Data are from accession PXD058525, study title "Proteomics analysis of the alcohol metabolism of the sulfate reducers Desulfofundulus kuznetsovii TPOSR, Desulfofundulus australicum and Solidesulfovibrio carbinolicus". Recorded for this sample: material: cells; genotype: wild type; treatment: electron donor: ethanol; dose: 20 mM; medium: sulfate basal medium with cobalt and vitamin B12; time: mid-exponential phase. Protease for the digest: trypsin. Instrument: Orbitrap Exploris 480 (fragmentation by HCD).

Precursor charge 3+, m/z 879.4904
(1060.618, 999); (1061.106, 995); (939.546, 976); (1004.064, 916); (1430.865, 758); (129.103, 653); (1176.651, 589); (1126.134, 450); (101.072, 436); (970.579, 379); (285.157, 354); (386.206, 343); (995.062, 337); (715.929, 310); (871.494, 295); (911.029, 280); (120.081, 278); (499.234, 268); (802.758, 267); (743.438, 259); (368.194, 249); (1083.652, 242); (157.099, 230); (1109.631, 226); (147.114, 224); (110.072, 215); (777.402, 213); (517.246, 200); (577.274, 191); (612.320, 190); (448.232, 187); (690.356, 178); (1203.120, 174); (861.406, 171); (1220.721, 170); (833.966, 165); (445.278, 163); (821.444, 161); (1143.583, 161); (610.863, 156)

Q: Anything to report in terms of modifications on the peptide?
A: No.

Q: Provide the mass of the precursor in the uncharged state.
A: 2635.449 Da, i.e. (m/z − 1.00728) × 3.

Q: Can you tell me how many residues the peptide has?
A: Length: 25 residues.

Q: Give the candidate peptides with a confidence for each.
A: GVQTMIEGPGHVPLHLVQGQIQGIK (0.99)

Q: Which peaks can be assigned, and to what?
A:
101.072	Q immonium
110.072	H immonium
129.103	a2
147.114	y1
157.099	b2
285.157	b3
368.194	b4-18
386.206	b4
445.278	y4
499.234	b5-18
517.246	b5
610.863	y11^2
612.320	b6-18
715.929	y13^2
743.438	y7
777.402	b15^2
871.494	y8
911.029	y17^2
939.546	y18^2
970.579	y9
995.062	y19-18^2
1004.064	y19^2
1060.618	y20^2
1083.652	y10
1126.134	y21^2
1176.651	y22^2
1220.721	y11
1430.865	y13

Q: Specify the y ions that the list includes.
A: y1, y4, y7, y8, y9, y10, y11, y13, y17, y18, y19, y20, y21 and y22.

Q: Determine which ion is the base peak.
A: The ion y20^2 gives the peak at m/z 1060.618; it corresponds to the last 20 residues (IEGPGHVPLHLVQGQIQGIK), charge 2+.

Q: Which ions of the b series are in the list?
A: b2, b3, b4, b5 and b15.